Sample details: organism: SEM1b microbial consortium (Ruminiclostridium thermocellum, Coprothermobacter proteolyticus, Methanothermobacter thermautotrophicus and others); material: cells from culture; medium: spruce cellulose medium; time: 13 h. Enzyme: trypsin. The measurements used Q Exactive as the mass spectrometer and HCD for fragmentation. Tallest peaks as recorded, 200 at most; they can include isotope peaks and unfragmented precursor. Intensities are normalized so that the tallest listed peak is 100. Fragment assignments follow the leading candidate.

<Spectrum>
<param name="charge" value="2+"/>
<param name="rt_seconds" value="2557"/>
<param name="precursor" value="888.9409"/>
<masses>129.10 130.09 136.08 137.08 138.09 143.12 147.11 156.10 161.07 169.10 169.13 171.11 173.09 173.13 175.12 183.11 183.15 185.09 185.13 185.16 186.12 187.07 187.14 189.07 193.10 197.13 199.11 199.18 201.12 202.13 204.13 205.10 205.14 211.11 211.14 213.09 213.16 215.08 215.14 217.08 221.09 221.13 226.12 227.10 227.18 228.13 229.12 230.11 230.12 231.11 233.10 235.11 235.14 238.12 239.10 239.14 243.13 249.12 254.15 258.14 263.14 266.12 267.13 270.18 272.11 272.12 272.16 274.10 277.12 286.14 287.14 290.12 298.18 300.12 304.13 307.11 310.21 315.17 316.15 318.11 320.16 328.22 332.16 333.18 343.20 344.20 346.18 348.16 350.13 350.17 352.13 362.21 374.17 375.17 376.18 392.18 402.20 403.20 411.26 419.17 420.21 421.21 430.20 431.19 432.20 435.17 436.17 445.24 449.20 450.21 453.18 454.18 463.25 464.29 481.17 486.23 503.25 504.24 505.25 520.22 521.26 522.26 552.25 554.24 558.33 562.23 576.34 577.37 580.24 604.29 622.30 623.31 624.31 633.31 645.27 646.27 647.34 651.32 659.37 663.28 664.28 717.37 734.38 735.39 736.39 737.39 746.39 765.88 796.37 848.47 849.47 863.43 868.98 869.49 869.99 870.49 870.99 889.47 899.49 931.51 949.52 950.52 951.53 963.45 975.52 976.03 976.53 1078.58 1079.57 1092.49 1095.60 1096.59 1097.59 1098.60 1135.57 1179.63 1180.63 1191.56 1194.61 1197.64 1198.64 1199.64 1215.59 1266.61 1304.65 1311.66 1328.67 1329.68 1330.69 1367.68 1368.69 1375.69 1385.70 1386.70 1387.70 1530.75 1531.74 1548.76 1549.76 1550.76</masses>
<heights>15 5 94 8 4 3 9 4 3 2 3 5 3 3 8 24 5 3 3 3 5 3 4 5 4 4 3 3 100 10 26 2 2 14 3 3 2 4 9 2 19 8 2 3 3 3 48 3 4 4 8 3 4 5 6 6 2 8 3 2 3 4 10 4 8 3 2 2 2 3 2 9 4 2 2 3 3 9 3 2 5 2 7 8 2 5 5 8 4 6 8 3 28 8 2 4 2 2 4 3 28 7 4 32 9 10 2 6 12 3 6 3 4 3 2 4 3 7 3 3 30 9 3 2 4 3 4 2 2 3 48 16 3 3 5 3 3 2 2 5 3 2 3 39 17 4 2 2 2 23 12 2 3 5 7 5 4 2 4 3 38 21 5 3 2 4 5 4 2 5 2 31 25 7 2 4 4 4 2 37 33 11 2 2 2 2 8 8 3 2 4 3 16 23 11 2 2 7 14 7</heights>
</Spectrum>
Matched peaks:
- y1 +K, 147.11
- y2 +G, 204.13
- y3 +E, 333.18
- y4 +S, 420.21
- y5 +T, 521.26
- y6 +T, 622.30
- y7 +L, 735.39
- y8 +L, 848.47
- y9 +T, 949.52
- y10 +F, 1096.59
- y11 +T, 1197.64
- y12 +M, 1328.67
- y13 +G, 1385.70
- y14 +Y, 1548.76
- b2 +EV, 229.12
- b3 +Y, 392.18
- b4 +G, 449.20
- b5 +M, 580.24
- y1-H2O, 129.10
- y1-NH3, 130.09
- y2-H2O, 186.12
- y3-H2O, 315.17
- y3-NH3, 316.15
- y4-H2O, 402.20
- y5-H2O, 503.25
- y6-H2O, 604.29
- y9-H2O, 931.51
- y10-H2O, 1078.58
- y11-H2O, 1179.63
- y13-H2O, 1367.68
- y14-H2O, 1530.75
- y14-NH3, 1531.74
- y14-H2O^2, 765.88
- b2-H2O, 211.11
- b3-H2O, 374.17
- b4-H2O, 431.19
- b5-H2O, 562.23
- b6-H2O, 663.28
- a2, 201.12
- a4, 421.21
- a5, 552.25
- internal GM-CO, 161.07
- internal EG, 187.07
- internal TL-CO, 187.14
- internal GM, 189.07
- internal YG-CO, 193.10
- internal TL-H2O, 197.13
- internal LL-CO, 199.18
- internal MT-CO, 205.10
- internal MT-H2O, 215.08
- internal TL, 215.14
- internal SE, 217.08
- internal YG, 221.09
- internal TF-CO, 221.13
- internal LL, 227.18
- internal TF-H2O, 231.11
- internal MT, 233.10
- internal VY-CO, 235.14
- internal TF, 249.12
- internal VY, 263.14
- internal GMT-H2O, 272.11
- internal SEG, 274.10
- internal GMT, 290.12
- internal TLL-H2O, 310.21
- internal VYG, 320.16
- internal TLL, 328.22
- internal TFT-H2O, 332.16
- internal FTL-H2O, 344.20
- internal TFT, 350.17
- internal YGM, 352.13
- internal FTL, 362.21
- internal TTSE, 419.17
- internal YGMT, 453.18
- internal TFTL, 463.25
- Y immonium, 136.08
- Y immonium+i, 137.08
- a2+i, 202.13
- y2+i, 205.14
- b2+i, 230.12
- b3-H2O+i, 375.17
- b4-H2O+i, 432.20
- b4+i, 450.21
- internal YGMT+i, 454.18
- y5+i, 522.26
- y6+i, 623.31
- y6+2i, 624.31
- b6-H2O+i, 664.28
- y7+i, 736.39
- y7+2i, 737.39
- y8+i, 849.47
- y9+i, 950.52
- y9+2i, 951.53
- y10+i, 1097.59
- y10+2i, 1098.60
- y11-H2O+i, 1180.63
- y11+i, 1198.64
- y11+2i, 1199.64
- y12+i, 1329.68
- y12+2i, 1330.69
- y13+i, 1386.70
- y13+2i, 1387.70
Peptide: EVYGMTFTLLTTSEGK
How sure: 99%
PTMs: none
Chemical formula: C79H125N17O27S
Precursor mass error: +1.2 ppm
Matched intensity: 76%
Backbone bonds with an ion: 14 of 15
Taxon: Acetivibrio thermocellus
Measured neutral mass: 1775.867 Da
Stretches of unproven order: E1-V2